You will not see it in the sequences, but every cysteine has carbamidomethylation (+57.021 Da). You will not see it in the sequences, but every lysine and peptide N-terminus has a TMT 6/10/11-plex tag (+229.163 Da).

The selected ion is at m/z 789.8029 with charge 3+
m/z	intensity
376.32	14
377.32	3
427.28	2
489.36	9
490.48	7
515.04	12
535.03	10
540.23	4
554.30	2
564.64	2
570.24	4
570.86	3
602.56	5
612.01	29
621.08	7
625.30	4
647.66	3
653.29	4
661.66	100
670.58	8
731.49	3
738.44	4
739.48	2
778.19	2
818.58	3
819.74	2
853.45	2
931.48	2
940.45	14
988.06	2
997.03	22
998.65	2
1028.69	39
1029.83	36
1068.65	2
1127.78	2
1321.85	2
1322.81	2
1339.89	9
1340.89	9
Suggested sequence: NPLALDSGAATVPLSELLK
Chance of being right: 0.99
Mods: only the fixed ones
Chemical formula: C101[13C]8H185N23[15N]2O32
Monoisotopic mass: 2366.3827 Da
Error: +1.8 ppm
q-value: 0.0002
From protein: Pyruvate:ferredoxin oxidoreductase (PAPYR_13313, A0ABQ8U3Y7)
Residues: 85-103
Protein's organism: Paratrimastix pyriformis
Stretches of unproven order: N1-A4, S7-A9, P13-L14
Fragment assignments:
376.32	14	y1
377.32	3	y1 iso1
427.28	2	b6(2+)
489.36	9	y2
490.48	7	?
515.04	12	y7(2+)
535.03	10	b9(2+)
540.23	4	?
554.30	2	?
564.64	2	?
570.24	4	b10(2+)
570.86	3	?
602.56	5	y3
612.01	29	b11-H2O(2+)
621.08	7	b11(2+)
625.30	4	b4
647.66	3	?
653.29	4	?
661.66	100	b12-H2O(2+)
670.58	8	b12(2+)
731.49	3	y4
738.44	4	b5
739.48	2	b5 iso1
778.19	2	?
818.58	3	y5
819.74	2	y5 iso1
853.45	2	?
931.48	2	?
940.45	14	b7 or b17(2+)
988.06	2	?
997.03	22	b18(2+)
998.65	2	?
1028.69	39	y7
1029.83	36	?
1068.65	2	b9
1127.78	2	y8
1321.85	2	?
1322.81	2	?
1339.89	9	b12
1340.89	9	b12 iso1

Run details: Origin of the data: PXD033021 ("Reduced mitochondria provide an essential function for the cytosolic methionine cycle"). organism=Paratrimastix pyriformis. Recorded for this sample: material: cells; tmt channels: differential centrifugation subcellular fractions (LOPIT). Cleavage enzyme: trypsin. Spectra were recorded on Orbitrap Fusion using CID fragmentation. Fragments were measured at unit resolution, so match them within 0.5 m/z.